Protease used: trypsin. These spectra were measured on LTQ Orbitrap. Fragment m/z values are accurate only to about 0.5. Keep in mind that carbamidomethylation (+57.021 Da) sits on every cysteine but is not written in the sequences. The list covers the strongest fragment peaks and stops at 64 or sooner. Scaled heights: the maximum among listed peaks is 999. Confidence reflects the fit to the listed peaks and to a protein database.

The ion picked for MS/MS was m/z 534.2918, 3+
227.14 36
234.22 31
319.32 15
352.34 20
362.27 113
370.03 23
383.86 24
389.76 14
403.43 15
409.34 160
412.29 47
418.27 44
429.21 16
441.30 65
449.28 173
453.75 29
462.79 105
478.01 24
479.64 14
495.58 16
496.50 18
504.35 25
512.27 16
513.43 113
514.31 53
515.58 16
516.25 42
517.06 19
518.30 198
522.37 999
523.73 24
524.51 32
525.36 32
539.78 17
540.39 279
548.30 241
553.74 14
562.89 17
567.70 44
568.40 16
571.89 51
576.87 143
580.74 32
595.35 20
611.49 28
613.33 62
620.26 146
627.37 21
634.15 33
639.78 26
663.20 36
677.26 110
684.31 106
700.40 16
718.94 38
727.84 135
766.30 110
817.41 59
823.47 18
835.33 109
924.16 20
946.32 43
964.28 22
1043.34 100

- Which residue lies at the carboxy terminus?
  K, lysine.

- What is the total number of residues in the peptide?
  16 amino acid residues.

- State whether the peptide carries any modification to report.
  Negative.

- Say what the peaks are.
  m/z 234.22: y2
m/z 352.34: b3-H2O
m/z 362.27: y4
m/z 383.86: b7++
m/z 409.34: y9-H2O++
m/z 412.29: b8++
m/z 418.27: y9++
m/z 441.30: b4
m/z 449.28: y5
m/z 462.79: b9++
m/z 518.30: b10-H2O++
m/z 522.37: b5-H2O or y11-H2O++
m/z 540.39: b5
m/z 548.30: y6
m/z 576.87: b11++
m/z 580.74: y12++
m/z 620.26: b12++ or b6-NH3
m/z 677.26: y7
m/z 684.31: b14++
m/z 727.84: b15++ or y15-H2O++
m/z 766.30: b7
m/z 817.41: y9-H2O
m/z 823.47: b8
m/z 835.33: y9

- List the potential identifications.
  KQLAVPEGTEVSGASK, probability 0.99

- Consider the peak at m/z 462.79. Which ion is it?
  It is b9++ at m/z 462.79: the first 9 residues (KQLAVPEGT), charge 2+.

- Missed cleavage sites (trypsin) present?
  The count is 1, after K1.

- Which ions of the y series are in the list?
  y2, y4, y5, y6, y7, y9 and y12.